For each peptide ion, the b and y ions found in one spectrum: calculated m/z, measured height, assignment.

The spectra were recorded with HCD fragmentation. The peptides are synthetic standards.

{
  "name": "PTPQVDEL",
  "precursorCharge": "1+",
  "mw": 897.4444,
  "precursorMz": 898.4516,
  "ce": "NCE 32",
  "data": [[199.108,8.00,"b2"],[261.145,2.00,"y2"],[376.171,2.00,"y3"],[424.219,20.00,"b4"],[475.240,5.00,"y4"],[523.287,12.00,"b5"],[603.298,5.00,"y5"],[638.314,8.00,"b6"],[700.351,100.00,"y6"],[767.357,5.00,"b7"],[801.399,8.00,"y7"]]
}

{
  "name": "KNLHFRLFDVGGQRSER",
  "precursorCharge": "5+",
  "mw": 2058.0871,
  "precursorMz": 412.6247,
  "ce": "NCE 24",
  "data": [[263.804,4.17,"y7³⁺"],[366.691,12.50,"y6²⁺"],[391.217,12.50,"b9³⁺"],[395.202,100.00,"y7²⁺"],[444.736,18.75,"y8²⁺"],[473.920,4.17,"y12³⁺"],[502.249,4.17,"y9²⁺"],[522.943,22.91,"y13³⁺"],[568.629,4.17,"y14³⁺"],[586.322,18.75,"b9²⁺"]]
}

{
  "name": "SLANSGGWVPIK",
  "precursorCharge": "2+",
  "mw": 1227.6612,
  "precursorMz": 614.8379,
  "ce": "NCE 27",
  "data": [[147.113,14.00,"y1"],[201.123,68.99,"b2"],[260.197,4.00,"y2"],[272.160,21.00,"b3"],[357.250,100.00,"y3"],[386.203,6.00,"b4"],[422.240,1.00,"y8²⁺"],[456.318,12.00,"y4"],[473.235,7.00,"b5"],[479.261,2.00,"y9²⁺"],[514.780,4.00,"y10²⁺"],[571.322,1.00,"y11²⁺"],[642.397,4.00,"y5"],[699.419,11.00,"y6"],[756.440,34.01,"y7"],[773.358,2.00,"b8"],[843.472,36.01,"y8"],[872.426,6.00,"b9"],[957.515,40.99,"y9"],[1028.552,54.98,"y10"]]
}

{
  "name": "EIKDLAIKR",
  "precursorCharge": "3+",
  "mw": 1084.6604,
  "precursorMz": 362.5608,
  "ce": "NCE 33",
  "data": [[152.111,2.00,"y2²⁺"],[175.119,100.00,"y1"],[208.653,12.00,"y3²⁺"],[244.171,11.00,"y4²⁺"],[300.713,13.00,"y5²⁺"],[303.214,87.01,"y2"],[358.227,6.00,"y6²⁺"],[416.298,98.00,"y3"],[422.274,17.00,"y7²⁺"],[486.256,5.00,"b4"],[487.335,62.01,"y4"],[599.340,3.00,"b5"],[600.419,21.00,"y5"],[715.446,32.01,"y6"]]
}

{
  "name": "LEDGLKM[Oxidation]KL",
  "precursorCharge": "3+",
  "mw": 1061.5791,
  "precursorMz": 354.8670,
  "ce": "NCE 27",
  "data": [[132.102,11.00,"y1"],[243.134,9.00,"b2"],[260.197,6.00,"y2"],[268.167,2.00,"y4²⁺"],[324.709,3.00,"y5²⁺"],[353.220,37.01,"y6²⁺"],[358.161,2.00,"b3"],[407.232,11.00,"y3"],[410.733,47.00,"y7²⁺"],[415.182,3.00,"b4"],[466.250,91.02,"b8²⁺"],[475.255,100.00,"y8²⁺"],[535.327,15.00,"y4"],[648.411,2.00,"y5"],[705.433,7.00,"y6"],[820.460,2.00,"y7"]]
}

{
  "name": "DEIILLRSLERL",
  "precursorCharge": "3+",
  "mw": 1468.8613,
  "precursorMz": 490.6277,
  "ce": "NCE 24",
  "data": [[132.102,2.00,"y1"],[245.077,37.01,"b2"],[358.161,10.00,"b3"],[387.235,2.00,"y6²⁺"],[417.246,1.00,"y3"],[443.777,9.00,"y7²⁺"],[471.245,3.00,"b4"],[500.319,33.01,"y8²⁺"],[556.861,85.01,"y9²⁺"],[613.403,100.00,"y10²⁺"],[617.362,2.00,"y5"],[677.924,2.00,"y11²⁺"]]
}

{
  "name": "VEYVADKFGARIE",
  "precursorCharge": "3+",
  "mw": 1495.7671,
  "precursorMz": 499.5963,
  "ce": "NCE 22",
  "data": [[229.118,33.01,"b2"],[346.690,1.00,"y6²⁺"],[392.182,5.00,"b3"],[410.737,1.00,"y7²⁺"],[468.251,2.00,"y8²⁺"],[503.769,16.00,"y9²⁺"],[545.304,4.00,"y5"],[553.304,17.00,"y10²⁺"],[634.835,100.00,"y11²⁺"],[692.373,3.00,"y6"],[699.357,23.00,"y12²⁺"]]
}

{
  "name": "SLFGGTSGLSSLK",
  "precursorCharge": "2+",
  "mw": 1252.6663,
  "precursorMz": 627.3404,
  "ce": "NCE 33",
  "data": [[147.113,6.00,"y1"],[201.123,58.98,"b2"],[260.197,4.00,"y2"],[347.229,9.00,"y3"],[348.192,6.00,"b3"],[405.213,2.00,"b4"],[434.261,20.00,"y4"],[527.282,10.00,"y11²⁺"],[547.345,5.00,"y5"],[604.366,17.00,"y6"],[691.398,29.00,"y7"],[707.336,1.00,"b8"],[792.446,13.00,"y8"],[849.468,36.01,"y9"],[906.489,100.00,"y10"],[1053.557,56.01,"y11"]]
}